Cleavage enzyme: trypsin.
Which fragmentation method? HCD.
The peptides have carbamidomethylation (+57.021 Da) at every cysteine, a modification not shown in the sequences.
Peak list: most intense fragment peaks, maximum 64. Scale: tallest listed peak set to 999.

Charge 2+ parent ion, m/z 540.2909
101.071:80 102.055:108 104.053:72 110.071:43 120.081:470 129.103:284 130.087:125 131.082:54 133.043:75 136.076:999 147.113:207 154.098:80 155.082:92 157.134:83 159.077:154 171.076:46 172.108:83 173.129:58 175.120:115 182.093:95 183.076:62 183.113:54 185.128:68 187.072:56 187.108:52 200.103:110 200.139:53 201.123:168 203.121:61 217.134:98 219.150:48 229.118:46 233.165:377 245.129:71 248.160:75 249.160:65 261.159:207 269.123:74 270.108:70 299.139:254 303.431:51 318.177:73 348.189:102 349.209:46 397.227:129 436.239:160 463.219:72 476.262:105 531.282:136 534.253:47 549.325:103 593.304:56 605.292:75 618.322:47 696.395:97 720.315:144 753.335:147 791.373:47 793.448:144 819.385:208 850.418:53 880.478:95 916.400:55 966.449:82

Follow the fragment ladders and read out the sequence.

With m/z 540.2909 and charge 2+, the precursor has a neutral mass of 1078.567 Da.

Start at 19.018 (water plus a proton) and follow the y series from the C-terminus:
y1 147.113: +128.095 = K
y2 248.160: +101.047 = T
y3 349.209: +101.049 = T
y4 436.239: +87.030 = S
y5 549.325: +113.086 = L/I
y6 696.395: +147.070 = F
y7 793.448: +97.053 = P
y8 880.478: +87.030 = S
Step from the last y ion to MH+: 199.10 = a gap, perhaps A + Q

Sequence with mass gaps: <gap 199.10>SPFLSTTK. Leu and Ile weigh the same, so both are written L.

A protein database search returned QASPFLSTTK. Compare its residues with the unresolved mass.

The gap of 199.10 is QA, calculated 199.096.
The peptide's calculated mass is 1078.566 Da.

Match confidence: 0.99
Peak assignments:
m/z 147.11: y1+
m/z 248.16: y2+
m/z 349.21: y3+
m/z 436.24: y4+
m/z 549.33: y5+
m/z 696.40: y6+
m/z 793.45: y7+
m/z 397.23: y7++
m/z 880.48: y8+
m/z 476.26: y9++
m/z 200.10: b2+
m/z 129.10: y1-H2O+
m/z 130.09: y1-NH3+
m/z 182.09: b2-H2O+
m/z 183.08: b2-NH3+
m/z 269.12: b3-H2O+
m/z 270.11: b3-NH3+
m/z 101.07: a1+
m/z 172.11: a2+
m/z 531.28: prec-H2O++
m/z 120.08: immonium F